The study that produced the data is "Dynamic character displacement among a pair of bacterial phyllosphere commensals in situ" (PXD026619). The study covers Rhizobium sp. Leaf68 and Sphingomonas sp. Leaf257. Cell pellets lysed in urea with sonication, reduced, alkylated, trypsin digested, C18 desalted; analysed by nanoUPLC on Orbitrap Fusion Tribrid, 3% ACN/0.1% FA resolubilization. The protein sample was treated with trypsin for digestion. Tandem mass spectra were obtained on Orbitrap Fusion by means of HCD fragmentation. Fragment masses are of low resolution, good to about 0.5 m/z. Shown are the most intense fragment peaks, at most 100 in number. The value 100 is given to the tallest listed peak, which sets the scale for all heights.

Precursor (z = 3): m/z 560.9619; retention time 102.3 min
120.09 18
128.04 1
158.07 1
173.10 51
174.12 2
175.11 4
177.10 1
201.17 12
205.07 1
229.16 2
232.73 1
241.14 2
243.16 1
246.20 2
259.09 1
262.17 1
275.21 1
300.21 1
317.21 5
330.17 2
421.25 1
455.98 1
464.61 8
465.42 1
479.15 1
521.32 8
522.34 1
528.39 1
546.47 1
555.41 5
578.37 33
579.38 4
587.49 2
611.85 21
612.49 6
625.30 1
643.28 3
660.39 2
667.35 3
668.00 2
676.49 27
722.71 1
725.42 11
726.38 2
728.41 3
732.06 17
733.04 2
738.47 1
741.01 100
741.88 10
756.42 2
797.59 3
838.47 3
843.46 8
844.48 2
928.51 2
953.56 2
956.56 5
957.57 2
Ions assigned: 175.11 = y1 | 317.21 = y3 | 521.32 = y5 | 578.37 = y6 | 725.42 = y7 | 838.47 = y8 | 555.41 = y10++ | 611.85 = y11++ | 676.49 = y12++ | 741.01 = y13++ | 797.59 = y14++ | 201.17 = b2 | 728.41 = b6 | 843.46 = b7 | 956.56 = b8 | 667.35 = y12-H2O++ | 732.06 = y13-H2O++ | 173.10 = a2 | 120.09 = immonium F | 522.34 = y5 isotope | 579.38 = y6 isotope | 726.38 = y7 isotope | 844.48 = b7 isotope | 957.57 = b8 isotope
Possible identities:
* SLEELRDLFGGFAAR (confidence 99%)
Modified residues: none | Bond coverage: 12 of 14 | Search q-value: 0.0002 | Precursor neutral mass: 1679.864 Da | Stretches of unproven order: G11-F12